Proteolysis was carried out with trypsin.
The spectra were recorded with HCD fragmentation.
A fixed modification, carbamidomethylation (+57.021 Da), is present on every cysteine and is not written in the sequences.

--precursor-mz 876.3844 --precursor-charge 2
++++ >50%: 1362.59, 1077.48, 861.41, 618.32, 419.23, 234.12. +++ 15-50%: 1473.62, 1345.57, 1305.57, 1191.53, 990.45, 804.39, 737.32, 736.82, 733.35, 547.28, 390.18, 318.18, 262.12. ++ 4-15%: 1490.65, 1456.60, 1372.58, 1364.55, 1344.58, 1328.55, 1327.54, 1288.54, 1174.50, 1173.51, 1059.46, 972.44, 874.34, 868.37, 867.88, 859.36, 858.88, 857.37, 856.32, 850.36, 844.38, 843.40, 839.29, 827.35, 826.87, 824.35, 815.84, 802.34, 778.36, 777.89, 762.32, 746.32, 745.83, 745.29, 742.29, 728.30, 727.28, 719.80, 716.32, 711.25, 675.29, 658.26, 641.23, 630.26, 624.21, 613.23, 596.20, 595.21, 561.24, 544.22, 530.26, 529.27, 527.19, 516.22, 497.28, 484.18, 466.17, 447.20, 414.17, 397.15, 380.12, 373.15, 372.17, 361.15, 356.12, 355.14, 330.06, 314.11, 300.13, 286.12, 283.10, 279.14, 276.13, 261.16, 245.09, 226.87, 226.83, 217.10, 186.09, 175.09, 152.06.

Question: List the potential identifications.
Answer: NFQGNNSEGADAQTGNK, 0.99

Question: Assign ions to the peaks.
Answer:
186.09	int QG
234.12	a2
245.09	b2-NH3
261.16	y2
262.12	b2
276.13	int FQ
286.12	int GNN
300.13	int QGN
318.18	y3
372.17	b3-H2O
373.15	b3-NH3
390.18	b3
414.17	int QGNN
419.23	y4
447.20	b4
529.27	y5-H2O
530.26	y5-NH3
547.28	y5
561.24	b5
618.32	y6
658.26	b6-NH3
675.29	b6
716.32	y7-NH3
733.35	y7
736.82	y15-H2O++
737.32	y15-NH3++
745.29	b7-NH3
745.83	y15++
762.32	b7
804.39	y8
843.40	y9-H2O
844.38	y9-NH3
861.41	y9
867.88	parent-NH3++
874.34	b8-NH3
972.44	y10-H2O
990.45	y10
1059.46	y11-H2O
1077.48	y11
1173.51	y12-H2O
1174.50	y12-NH3
1191.53	y12
1288.54	y13-NH3
1305.57	y13
1344.58	y14-H2O
1345.57	y14-NH3
1362.59	y14
1490.65	y15

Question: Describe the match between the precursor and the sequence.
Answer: The computed m/z is 876.3826; the error is therefore +2.0 ppm.

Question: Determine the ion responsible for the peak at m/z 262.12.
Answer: m/z 262.12 corresponds to b2, i.e. the first 2 residues (NF), charge 1+.

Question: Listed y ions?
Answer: y2, y3, y4, y5, y6, y7, y8, y9, y10, y11, y12, y13, y14 and y15.

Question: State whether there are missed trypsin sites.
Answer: No site was missed.